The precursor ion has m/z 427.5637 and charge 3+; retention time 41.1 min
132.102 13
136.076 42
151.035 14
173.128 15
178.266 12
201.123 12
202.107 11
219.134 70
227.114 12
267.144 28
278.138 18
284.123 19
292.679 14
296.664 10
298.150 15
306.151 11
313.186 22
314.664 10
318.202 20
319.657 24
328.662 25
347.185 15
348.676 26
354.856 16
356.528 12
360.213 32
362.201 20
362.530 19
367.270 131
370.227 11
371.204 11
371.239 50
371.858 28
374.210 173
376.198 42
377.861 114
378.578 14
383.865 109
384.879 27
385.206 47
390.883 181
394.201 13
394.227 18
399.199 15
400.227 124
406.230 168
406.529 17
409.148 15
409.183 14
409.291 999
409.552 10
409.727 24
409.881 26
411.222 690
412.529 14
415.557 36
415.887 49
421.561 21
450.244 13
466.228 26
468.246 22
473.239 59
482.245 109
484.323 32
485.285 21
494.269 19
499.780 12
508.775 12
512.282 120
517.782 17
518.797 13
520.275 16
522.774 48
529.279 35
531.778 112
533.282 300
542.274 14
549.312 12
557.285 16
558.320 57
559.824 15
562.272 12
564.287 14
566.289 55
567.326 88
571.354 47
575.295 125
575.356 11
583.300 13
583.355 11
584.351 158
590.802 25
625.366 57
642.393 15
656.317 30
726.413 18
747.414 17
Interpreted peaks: 132.102 is y1 +L; 219.134 is y2 +S; 318.202 is y3 +V; 512.282 is y5 +GH; 625.366 is y6 +L; 313.186 is y6++; 726.413 is y7 +T; 518.797 is y10++ +RGP; 567.326 is y11++ +P; 278.138 is b5++; 656.317 is b6 +T; 328.662 is b6++; 385.206 is b7++ +L; 482.245 is b9++ +GH; 531.778 is b10++ +V; 575.295 is b11++ +S; 201.123 is y2-H2O; 494.269 is y5-H2O; 558.320 is y11-H2O++; 319.657 is b6-H2O++; 376.198 is b7-H2O++; 473.239 is b9-H2O++; 522.774 is b10-H2O++; 566.289 is b11-H2O++; 406.230 is precursor-CH4SO+++; 421.561 is precursor-H2O+++
Ranking:
- M(ox)PRGPTLGHVSL, firm, 99%
Modifications: oxidation on M1
Chemical formula: C55H93N17O16S
Error: -1.1 ppm
Matched intensity: 25%
Bond coverage: 8 of 11
Protein match: ATP-dependent zinc metalloprotease YME1L1 (YME1L1, Q96TA2)
Taxon: Homo sapiens
Neutral mass: 1279.669 Da

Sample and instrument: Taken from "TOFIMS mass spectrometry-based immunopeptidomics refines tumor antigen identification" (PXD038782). In terms of species, the sample is from Homo sapiens. Sample details: extract: HLA ligand immunoaffinity purification; method: Orbitrap Fusion Lumos DDA. The spectra come from peptides that were not subjected to protease digestion. Ion dissociation was performed by CID.